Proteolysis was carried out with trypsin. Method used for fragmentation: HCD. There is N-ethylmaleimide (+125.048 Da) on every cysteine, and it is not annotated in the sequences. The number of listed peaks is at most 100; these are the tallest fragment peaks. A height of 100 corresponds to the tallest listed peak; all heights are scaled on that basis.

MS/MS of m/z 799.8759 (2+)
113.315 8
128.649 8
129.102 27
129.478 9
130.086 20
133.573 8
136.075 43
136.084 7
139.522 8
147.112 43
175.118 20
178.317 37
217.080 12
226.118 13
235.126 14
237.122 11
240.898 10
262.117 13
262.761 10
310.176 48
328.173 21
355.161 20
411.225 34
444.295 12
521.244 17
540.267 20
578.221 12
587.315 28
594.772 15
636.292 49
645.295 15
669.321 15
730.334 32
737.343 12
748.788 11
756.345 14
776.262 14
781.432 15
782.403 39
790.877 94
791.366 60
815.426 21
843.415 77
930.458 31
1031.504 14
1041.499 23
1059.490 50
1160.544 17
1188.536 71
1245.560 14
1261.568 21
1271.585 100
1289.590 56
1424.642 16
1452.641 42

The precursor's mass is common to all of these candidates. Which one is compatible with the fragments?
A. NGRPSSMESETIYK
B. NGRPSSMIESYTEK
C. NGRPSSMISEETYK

Chosen: C (NGRPSSMISEETYK). Matched b and y ion counts: 9 for A, 10 for B and 18 for C.

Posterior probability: 99%
Fragment annotation: y1+ 147.112, y2+ 310.176, y3+ 411.225, y4+ 540.267, y5+ 669.321, y6+ 756.345, y11+ 1271.585, y11++ 636.292, b3+ 328.173, b7+ 730.334, b8+ 843.415, b9+ 930.458, b10+ 1059.490, b11+ 1188.536, b11++ 594.772, b12+ 1289.590, b12++ 645.295, b13+ 1452.641, y1-H2O+ 129.102, y1-NH3+ 130.086, b10-H2O++ 521.244, a8+ 815.426, a11+ 1160.544, a13+ 1424.642, p-H2O++ 790.877, p-NH3++ 791.366, imm Y 136.075